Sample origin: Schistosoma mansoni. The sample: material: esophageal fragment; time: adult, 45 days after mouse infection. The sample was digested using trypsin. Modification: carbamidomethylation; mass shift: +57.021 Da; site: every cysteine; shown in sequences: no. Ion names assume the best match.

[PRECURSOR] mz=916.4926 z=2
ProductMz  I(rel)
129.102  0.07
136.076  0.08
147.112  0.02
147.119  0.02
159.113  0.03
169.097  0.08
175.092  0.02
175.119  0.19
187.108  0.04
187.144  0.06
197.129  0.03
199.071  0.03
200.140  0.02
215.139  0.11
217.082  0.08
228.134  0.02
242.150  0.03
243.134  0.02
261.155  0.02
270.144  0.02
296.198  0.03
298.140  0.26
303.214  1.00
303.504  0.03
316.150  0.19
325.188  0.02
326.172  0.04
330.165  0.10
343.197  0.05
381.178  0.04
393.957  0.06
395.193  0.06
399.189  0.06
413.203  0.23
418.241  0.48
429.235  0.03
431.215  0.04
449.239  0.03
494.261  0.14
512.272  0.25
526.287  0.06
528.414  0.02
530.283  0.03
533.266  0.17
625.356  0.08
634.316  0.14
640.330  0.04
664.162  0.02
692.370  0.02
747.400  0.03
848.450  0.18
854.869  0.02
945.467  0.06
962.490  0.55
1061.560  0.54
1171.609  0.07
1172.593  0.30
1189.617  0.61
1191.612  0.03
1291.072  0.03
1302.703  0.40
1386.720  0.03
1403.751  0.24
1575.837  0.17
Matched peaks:
m/z 175.119: y1
m/z 303.214: y2
m/z 418.241: y3
m/z 533.266: y4
m/z 634.316: y5
m/z 747.400: y6
m/z 848.450: y7
m/z 962.490: y8
m/z 1061.560: y9
m/z 1189.617: y10
m/z 1302.703: y11
m/z 1403.751: y12
m/z 187.108: b2
m/z 316.150: b3
m/z 429.235: b4
m/z 530.283: b5
m/z 945.467: y8-NH3
m/z 1171.609: y10-H2O
m/z 1172.593: y10-NH3
m/z 1386.720: y12-NH3
m/z 169.097: b2-H2O
m/z 298.140: b3-H2O
m/z 512.272: b5-H2O
m/z 625.356: b6-H2O
m/z 159.113: a2
m/z 187.144: LT-CO internal
m/z 197.129: LT-H2O internal
m/z 199.071: SE-H2O internal
m/z 200.140: QV-CO internal
m/z 215.139: LT internal
m/z 217.082: SE internal
m/z 228.134: QV internal
m/z 242.150: IQ internal
m/z 243.134: EL internal
m/z 325.188: TIQ-H2O internal
m/z 330.165: SEL internal
m/z 343.197: TIQ internal
m/z 431.215: SELT internal
Ranking:
  VSELTIQVNTLTN[+0.9840]DKR (almost certain, 99%)
Chemical formula: C77H134N22O29
Error: +1.1 ppm
Matched intensity: 83%
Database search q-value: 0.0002
Observed mass: 1830.971 Da
Order not fixed by the main ion series: V1-S2